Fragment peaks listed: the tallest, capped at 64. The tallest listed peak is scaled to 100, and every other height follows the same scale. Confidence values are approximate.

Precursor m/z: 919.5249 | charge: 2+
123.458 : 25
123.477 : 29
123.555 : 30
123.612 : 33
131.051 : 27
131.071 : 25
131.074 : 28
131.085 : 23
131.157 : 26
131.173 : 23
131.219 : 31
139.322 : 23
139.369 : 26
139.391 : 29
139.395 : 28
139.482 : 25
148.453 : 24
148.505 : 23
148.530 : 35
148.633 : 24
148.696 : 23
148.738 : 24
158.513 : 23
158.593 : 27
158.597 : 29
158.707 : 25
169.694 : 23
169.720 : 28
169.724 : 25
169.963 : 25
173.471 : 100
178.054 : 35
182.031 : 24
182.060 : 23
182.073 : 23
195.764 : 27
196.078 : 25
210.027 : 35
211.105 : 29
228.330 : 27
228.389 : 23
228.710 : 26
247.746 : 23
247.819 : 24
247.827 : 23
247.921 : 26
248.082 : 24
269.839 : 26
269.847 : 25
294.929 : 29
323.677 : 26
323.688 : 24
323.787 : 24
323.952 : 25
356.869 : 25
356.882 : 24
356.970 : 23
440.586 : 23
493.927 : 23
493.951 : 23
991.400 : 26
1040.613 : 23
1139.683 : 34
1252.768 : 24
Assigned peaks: 1040.61: y10+, 1139.68: y11+, 1252.77: y12+
Leading candidate: SNAVDVIVIDSVAALVPR 0.60
Measured neutral mass: 1837.035 Da

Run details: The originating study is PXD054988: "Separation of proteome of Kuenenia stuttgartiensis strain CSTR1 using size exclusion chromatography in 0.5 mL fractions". Species of origin: Candidatus Kuenenia stuttgartensis. Conditions of this sample: run type: fraction series; strain: CSTR1; material: cell extract; extract: size exclusion fraction F18 (0.5 mL); fraction: F18. Digest: trypsin. Fragmentation by HCD; spectra measured on Orbitrap Fusion.